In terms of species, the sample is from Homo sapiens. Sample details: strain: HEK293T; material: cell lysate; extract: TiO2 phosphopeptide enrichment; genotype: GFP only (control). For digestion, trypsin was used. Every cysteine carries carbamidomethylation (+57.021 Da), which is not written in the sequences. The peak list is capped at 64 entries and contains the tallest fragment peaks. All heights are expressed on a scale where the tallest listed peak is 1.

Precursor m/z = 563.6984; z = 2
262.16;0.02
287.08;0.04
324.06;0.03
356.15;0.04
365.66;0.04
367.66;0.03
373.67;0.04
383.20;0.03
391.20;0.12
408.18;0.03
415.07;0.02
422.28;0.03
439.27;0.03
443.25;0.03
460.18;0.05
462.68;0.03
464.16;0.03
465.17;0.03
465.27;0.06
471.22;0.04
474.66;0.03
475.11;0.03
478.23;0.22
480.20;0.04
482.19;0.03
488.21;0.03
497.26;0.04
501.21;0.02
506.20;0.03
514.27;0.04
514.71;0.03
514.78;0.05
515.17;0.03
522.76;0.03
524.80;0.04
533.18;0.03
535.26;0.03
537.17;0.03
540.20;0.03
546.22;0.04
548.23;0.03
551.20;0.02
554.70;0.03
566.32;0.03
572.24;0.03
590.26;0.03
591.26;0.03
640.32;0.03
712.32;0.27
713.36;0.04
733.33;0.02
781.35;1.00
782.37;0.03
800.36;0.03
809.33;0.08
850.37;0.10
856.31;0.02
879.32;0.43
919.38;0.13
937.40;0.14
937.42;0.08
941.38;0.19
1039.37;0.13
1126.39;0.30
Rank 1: SCS[Phospho]FSSESR, secure, 99%
Modified residues: phosphorylation on S3
Molecular formula: C40H64N13O21PS
Matched intensity: 59%
Bonds covered: 5 of 8
Protein's organism: Homo sapiens
Residues whose order the peaks leave open: F4-S5, E7-R9
Peak identities: 391.20: y3 | 478.23: y4 | 712.32: y6 | 879.32: y7 | 1039.37: y8 | 415.07: b3 | 548.23: y5-NH3 | 781.35: y7-H3PO4 | 941.38: y8-H3PO4 | 464.16: b4-H3PO4 | 551.20: b5-H3PO4 | 514.71: p-H3PO4²⁺ | 554.70: p-H2O²⁺ | 1126.39: p | 475.11: int. CS[Phospho]F